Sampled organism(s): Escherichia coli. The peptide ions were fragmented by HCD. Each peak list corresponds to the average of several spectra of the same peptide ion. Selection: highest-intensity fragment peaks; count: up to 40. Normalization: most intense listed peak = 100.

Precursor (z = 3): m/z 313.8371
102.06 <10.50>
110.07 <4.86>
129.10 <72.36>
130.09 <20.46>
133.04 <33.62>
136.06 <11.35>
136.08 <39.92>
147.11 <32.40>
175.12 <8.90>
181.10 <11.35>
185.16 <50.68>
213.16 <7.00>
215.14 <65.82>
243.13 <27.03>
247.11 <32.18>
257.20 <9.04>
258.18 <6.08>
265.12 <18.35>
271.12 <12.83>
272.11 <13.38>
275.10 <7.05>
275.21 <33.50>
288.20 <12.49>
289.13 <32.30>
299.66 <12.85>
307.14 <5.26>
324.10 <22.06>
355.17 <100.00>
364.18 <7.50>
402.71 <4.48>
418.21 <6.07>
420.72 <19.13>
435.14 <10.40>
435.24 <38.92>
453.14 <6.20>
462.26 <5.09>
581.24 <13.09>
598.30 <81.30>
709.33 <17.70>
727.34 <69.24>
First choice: VIEYC(cam)KK
P(correct): 99%
Alternative assignments: none close
Elemental formula: C42H70N10O12S | Monoisotopic mass: 938.4895 Da | Share of listed intensity explained: 85% | Protein match: Acid stress chaperone HdeB (hdeB, P0AET2) | Order taken from the database: none
Annotation: 102.06 imm. E | 129.10 y1-H2O | 130.09 y1-NH3 | 133.04 imm. C(cam) | 136.08 imm. Y | 147.11 y1 | 185.16 a2 | 213.16 b2 | 215.14 IE-CO internal | 243.13 IE internal | 257.20 y2-H2O | 258.18 y2-NH3 | 275.21 y2 | 289.13 C(cam)K internal | 299.66 y4 2+ | 324.10 YC(cam) internal | 355.17 y5-H2O 2+ | 364.18 y5 2+ | 418.21 y3-NH3 | 420.72 y6 2+ | 435.14 EYC(cam)-H2O internal | 435.24 y3 | 453.14 EYC(cam) internal | 581.24 EYC(cam)K internal | 598.30 y4 | 709.33 y5-H2O | 727.34 y5